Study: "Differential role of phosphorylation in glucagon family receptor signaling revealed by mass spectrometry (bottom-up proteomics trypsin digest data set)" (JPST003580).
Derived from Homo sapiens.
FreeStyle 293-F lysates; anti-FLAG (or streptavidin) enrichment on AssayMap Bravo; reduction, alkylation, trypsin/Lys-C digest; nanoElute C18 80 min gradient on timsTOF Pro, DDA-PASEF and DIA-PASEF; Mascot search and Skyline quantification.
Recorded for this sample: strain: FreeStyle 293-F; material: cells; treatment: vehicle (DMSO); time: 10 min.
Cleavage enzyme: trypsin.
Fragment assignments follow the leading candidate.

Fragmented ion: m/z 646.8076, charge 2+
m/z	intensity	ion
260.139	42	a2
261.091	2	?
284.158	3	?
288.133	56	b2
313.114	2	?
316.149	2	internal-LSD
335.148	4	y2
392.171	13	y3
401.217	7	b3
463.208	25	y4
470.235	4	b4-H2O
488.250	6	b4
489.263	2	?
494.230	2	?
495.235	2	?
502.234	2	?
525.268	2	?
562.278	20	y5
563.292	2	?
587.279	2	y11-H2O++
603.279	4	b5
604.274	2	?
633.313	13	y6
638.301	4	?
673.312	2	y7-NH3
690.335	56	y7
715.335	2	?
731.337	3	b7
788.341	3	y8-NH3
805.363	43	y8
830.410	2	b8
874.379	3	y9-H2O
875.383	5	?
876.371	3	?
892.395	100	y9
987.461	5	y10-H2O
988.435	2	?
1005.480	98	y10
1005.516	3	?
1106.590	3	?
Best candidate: TWLSDGAVAGC[+57.0215]R
Est. probability: 99%
Modified residues: carbamidomethylation on C11 | Molecular formula: C54H85N17O18S | Source protein: Glucagon receptor (GCGR, P47871) | Location: 214-225 | Order taken from the database: T1-W2, C11-R12